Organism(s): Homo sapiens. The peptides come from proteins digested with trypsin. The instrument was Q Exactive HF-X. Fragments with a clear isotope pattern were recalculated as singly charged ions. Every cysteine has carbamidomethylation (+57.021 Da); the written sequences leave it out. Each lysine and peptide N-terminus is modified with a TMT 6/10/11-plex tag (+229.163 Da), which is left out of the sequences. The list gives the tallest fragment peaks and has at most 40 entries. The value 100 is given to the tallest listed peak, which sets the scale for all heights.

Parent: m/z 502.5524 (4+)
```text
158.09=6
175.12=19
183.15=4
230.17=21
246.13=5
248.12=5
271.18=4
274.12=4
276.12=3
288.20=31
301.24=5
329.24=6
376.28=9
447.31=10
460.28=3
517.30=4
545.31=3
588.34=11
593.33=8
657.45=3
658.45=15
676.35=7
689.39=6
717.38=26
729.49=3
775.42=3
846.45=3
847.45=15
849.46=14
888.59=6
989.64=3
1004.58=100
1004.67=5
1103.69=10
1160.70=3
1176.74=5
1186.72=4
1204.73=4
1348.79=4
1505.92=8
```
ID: STIKTNTPIGCK
Chance of being right: 90%
Alternatives: -
Modified residues: only the fixed ones
Molecular formula: C79[13C]12H158N19[15N]3O25S
Theoretical neutral mass: 2006.1803 Da
Error: +0.1 ppm
Share of listed intensity explained: 19%
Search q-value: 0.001
Protein: Microtubule-associated tumor suppressor 1 (MTUS1, Q9ULD2)
Position in protein: 482-493
Protein's organism: Homo sapiens
Order not shown by the fragments: S1-K4, P8-I9, G10-C11
Peak assignments: tag ion = 230.17, y1 = 376.28, y3 = 593.33, y4-17 = 689.39, b4 = 888.59, b5 = 989.64, b6 = 1103.69, a7 = 1176.74, b7-18 = 1186.72, b7 = 1204.73